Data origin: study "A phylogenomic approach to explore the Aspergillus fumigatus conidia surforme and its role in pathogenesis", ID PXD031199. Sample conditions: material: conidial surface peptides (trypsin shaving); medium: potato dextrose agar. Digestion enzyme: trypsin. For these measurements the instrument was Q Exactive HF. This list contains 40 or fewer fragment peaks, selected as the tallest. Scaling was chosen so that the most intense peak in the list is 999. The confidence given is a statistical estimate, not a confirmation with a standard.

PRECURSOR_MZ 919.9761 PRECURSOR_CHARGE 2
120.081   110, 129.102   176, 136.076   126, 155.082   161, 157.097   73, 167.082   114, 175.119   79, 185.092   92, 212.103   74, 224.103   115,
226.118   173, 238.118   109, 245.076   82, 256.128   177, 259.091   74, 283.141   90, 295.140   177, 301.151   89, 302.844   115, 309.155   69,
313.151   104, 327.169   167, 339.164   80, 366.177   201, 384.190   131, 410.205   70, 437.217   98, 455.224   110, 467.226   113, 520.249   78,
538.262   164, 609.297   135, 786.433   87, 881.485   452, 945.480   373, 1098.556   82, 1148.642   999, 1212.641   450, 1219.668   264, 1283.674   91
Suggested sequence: ATAGPSAAPGIPEIGMGVSR [80%] / ATAGPSAAPGIPEIGM[Oxidation]GVAR [10%]
The evidence is split between these peptides.
Assigned peaks under the best match: 155.082 [b2-H2O] | 175.119 [y1] | 226.118 [b3-H2O] | 238.118 [PSA-H2O internal] | 256.128 [PSA internal] | 283.141 [b4-H2O] | 301.151 [b4] | 313.151 [AGPS internal] | 327.169 [TAGP internal] | 467.226 [b6-H2O] | 538.262 [b7-H2O] | 609.297 [b8-H2O] | 945.480 [y9] | 1098.556 [y11-NH3] | 1212.641 [y12] | 1283.674 [y13]